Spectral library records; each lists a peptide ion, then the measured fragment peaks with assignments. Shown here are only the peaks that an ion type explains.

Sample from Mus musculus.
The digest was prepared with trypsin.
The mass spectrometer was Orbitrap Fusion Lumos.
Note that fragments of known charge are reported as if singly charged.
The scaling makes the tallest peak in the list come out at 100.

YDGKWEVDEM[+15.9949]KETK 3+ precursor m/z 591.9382
129.102, 4 = y1-H2O
136.076, 16 = immonium Y
147.112, 2 = y1
186.123, 2 = internal GK
248.160, 6 = y2
251.102, 4 = a2
279.097, 5 = b2
326.669, 1 = y5++
391.190, 2 = y6++
448.703, 2 = y7++
739.350, 1 = y12-H2O++
763.362, 3 = y6-H2O
779.337, 5 = b6
781.372, 1 = y6
878.395, 2 = b7
896.399, 6 = y7
993.427, 2 = b8
995.467, 5 = y8
1310.587, 9 = y10
1431.702, 6 = y12-CH4SO
1495.704, 34 = y12
1526.643, 7 = b12
1546.734, 4 = y13-CH4SO
1592.718, 2 = y13-H2O
1610.731, 26 = y13
1773.794, 100 = precursor
Assignment confidence: confident

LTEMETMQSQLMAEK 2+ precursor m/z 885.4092
147.113, 8 = y1
187.144, 9 = a2
197.128, 19 = b2-H2O
215.138, 15 = b2
231.097, 8 = internal TE
233.095, 5 = internal TM
258.144, 5 = y2-H2O
261.090, 9 = internal EM
276.155, 10 = y2
326.170, 32 = b3-H2O
344.127, 4 = internal TEM-H2O
344.180, 21 = b3
347.191, 24 = y3
362.137, 10 = internal TEM
461.205, 6 = y4-NH3
475.221, 7 = b4
478.232, 24 = y4
491.179, 7 = internal TEME
576.269, 7 = a5
586.254, 4 = b5-H2O
591.316, 15 = y5
604.263, 4 = b5
687.300, 7 = b6-H2O
705.311, 4 = b6
719.375, 10 = y6
806.407, 48 = y7
818.338, 6 = b7-H2O
916.450, 67 = y8-H2O
934.463, 48 = y8
1065.503, 60 = y9
1149.527, 8 = y10-NH3
1166.551, 100 = y10
1277.580, 15 = y11-H2O
1295.593, 67 = y11
1426.632, 45 = y12
1537.656, 6 = y13-H2O
1555.673, 27 = y13
Assignment confidence: confident

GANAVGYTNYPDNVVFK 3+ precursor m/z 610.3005
120.081, 2 = immonium F
129.065, 2 = b2
129.102, 2 = y1-H2O
136.075, 24 = immonium Y
147.112, 2 = y1
186.087, 2 = internal AN
193.096, 2 = internal GY-CO
216.097, 3 = internal TN
221.091, 1 = internal GY
243.108, 6 = b3
285.155, 1 = internal NAV
286.151, 3 = a4
294.180, 4 = y2
314.145, 8 = b4
379.159, 1 = internal YTN
385.217, 2 = a5
393.250, 3 = y3
396.186, 3 = b5-NH3
413.213, 5 = b5
426.197, 3 = internal PDNV
525.266, 3 = internal PDNVV
606.359, 2 = y5
616.272, 1 = b7-NH3
721.388, 6 = y6
818.438, 100 = y7
830.369, 6 = b9-H2O
848.388, 4 = b9
981.502, 14 = y8
1011.450, 1 = b10
1078.523, 1 = y9-NH3
1095.545, 5 = y9
1179.560, 2 = y10-NH3
1196.588, 4 = y10
Assignment confidence: confident

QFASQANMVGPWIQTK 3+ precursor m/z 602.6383
120.080, 7 = immonium F
127.086, 1 = internal GP-CO
129.102, 3 = y1-H2O
130.086, 2 = y1-NH3
147.113, 2 = y1
155.082, 1 = internal GP
159.091, 2 = immonium W
186.087, 3 = internal AN
248.159, 6 = y2
376.218, 3 = y3
386.720, 16 = y6++
489.303, 2 = y4
544.251, 2 = b5-H2O
545.237, 2 = b5-NH3
675.384, 2 = y5
730.318, 8 = b7-NH3
747.340, 35 = b7
772.435, 27 = y6
829.455, 100 = y7
861.361, 9 = b8-NH3
878.376, 12 = b8
928.523, 24 = y8
1059.558, 3 = y9
Assignment confidence: confident

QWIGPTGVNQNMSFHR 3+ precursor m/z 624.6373
110.071, 3 = immonium H
120.080, 7 = immonium F
175.118, 9 = y1
256.128, 3 = internal GPT
287.149, 9 = a2
297.134, 4 = b2-H2O
298.118, 6 = b2-NH3
315.144, 7 = b2
410.218, 4 = b3-H2O
546.276, 12 = y4
665.344, 2 = b6-H2O
677.318, 10 = y5
722.364, 9 = b7-H2O
791.367, 16 = y6
821.430, 9 = b8-H2O
919.418, 11 = y7
1033.458, 26 = y8
1387.649, 44 = y12
1444.672, 100 = y13
1557.754, 37 = y14
1743.844, 4 = y15
Assignment confidence: confident